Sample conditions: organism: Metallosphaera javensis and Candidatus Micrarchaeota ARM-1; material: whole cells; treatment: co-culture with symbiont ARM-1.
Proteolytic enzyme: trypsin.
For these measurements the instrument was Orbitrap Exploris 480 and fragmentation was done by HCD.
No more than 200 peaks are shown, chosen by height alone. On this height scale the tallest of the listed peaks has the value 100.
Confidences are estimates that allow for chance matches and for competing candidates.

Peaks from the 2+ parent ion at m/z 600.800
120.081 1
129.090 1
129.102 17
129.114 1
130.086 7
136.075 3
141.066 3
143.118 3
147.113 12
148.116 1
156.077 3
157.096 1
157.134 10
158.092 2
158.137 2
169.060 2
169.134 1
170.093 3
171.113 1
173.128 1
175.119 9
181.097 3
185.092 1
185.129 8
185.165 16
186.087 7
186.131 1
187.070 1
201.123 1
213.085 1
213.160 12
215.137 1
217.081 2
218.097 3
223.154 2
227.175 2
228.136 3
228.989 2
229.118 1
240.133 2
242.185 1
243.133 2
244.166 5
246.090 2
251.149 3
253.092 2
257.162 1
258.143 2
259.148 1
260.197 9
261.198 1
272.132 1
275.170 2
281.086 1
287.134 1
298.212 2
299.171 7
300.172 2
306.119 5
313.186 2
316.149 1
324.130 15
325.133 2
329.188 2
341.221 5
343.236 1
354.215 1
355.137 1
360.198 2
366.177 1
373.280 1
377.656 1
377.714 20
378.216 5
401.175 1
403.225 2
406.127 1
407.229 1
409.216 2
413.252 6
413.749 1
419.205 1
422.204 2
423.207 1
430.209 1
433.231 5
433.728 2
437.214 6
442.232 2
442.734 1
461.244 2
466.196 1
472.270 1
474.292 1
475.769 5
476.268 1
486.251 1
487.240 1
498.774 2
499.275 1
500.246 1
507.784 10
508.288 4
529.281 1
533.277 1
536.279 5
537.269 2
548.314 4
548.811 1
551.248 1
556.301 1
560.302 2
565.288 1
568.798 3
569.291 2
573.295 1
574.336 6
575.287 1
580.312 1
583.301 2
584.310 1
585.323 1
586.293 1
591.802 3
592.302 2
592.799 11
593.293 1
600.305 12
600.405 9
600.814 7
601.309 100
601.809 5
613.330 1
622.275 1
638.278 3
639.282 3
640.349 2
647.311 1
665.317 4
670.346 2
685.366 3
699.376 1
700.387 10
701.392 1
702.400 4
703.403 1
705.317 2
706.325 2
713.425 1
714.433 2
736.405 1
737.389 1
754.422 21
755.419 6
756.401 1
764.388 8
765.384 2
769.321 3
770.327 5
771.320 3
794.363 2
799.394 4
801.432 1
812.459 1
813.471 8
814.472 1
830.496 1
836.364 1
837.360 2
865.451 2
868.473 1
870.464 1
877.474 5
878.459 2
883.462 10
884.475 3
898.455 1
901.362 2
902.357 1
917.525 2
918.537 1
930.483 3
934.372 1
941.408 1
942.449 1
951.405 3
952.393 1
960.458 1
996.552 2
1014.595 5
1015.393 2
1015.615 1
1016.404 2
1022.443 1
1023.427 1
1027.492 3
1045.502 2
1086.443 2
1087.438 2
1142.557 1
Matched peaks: 147.11 [y1], 260.20 [y2], 407.23 [y3], 764.39 [y6], 877.47 [y7], 565.29 [y9^2], 187.07 [b2], 324.13 [b3], 437.21 [b4], 536.28 [b5], 665.32 [b6], 794.36 [b7], 941.41 [b8], 129.10 [y1-H2O], 130.09 [y1-NH3], 242.19 [y2-H2O], 343.24 [y3-CH4SO], 700.39 [y6-CH4SO], 813.47 [y7-CH4SO], 169.06 [b2-H2O], 306.12 [b3-H2O], 419.21 [b4-H2O], 647.31 [b6-H2O], 508.29 [a5], 568.80 [p-CH4SO^2], 591.80 [p-H2O^2], 148.12 [y1 isotope], 261.20 [y2 isotope], 325.13 [b3 isotope], 592.30 [p-H2O^2 isotope], 701.39 [y6-CH4SO isotope], 814.47 [y7-CH4SO isotope]
Call: ADHLVEEM(ox)LK
How sure: 99%
Mods: oxidation on M8
Molecular formula: C51H85N13O18S
Calculated monoisotopic mass: 1199.5856 Da
Bonds covered: 9 of 9
Neutral mass: 1199.585 Da
Likely also present: RDEVIGEVER/2 at m/z 601.31, with 175.12 [y1], 401.18 [b3], 500.25 [b4], 613.33 [b5], 799.39 [b7], 930.48 [y8]